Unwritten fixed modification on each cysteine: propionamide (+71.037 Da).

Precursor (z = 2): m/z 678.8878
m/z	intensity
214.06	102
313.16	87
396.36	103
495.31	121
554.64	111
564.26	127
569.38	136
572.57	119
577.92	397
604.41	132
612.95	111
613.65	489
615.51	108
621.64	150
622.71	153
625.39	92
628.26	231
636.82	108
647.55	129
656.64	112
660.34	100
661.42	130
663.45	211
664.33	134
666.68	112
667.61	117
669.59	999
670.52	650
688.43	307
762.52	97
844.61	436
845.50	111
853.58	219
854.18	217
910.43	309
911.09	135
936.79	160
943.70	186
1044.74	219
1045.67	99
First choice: VNVTVRPGLAM[Oxidation]AL
Assignment confidence: almost certain
Chemical formula: C59H105N17O17S
Precursor error: +1.1 ppm
Share of listed intensity explained: 45%
Bond coverage: 8 of 12
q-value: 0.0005
Peptide ends: one end was not made by the enzyme
Matched peaks: {"y7": 688.43, "y8 +R": 844.61, "y9 +V": 943.70, "y10 +T": 1044.74, "y11^2 +V": 572.57, "b6": 669.59, "b9 +PGL": 936.79, "b11^2 +AM[Oxidation]": 577.92, "b12^2 +A": 613.65, "b4-H2O": 396.36, "y8 iso1": 845.50, "y10 iso1": 1045.67}

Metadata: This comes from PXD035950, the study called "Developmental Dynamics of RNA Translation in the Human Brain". The sample comes from Homo sapiens. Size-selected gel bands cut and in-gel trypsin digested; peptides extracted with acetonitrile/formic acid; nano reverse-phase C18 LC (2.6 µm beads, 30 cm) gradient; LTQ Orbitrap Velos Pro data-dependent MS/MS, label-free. The sample: material: neurons. Proteolysis was carried out with trypsin. Data were collected with CID fragmentation on LTQ Orbitrap Velos. Fragment tolerance: 0.5 m/z.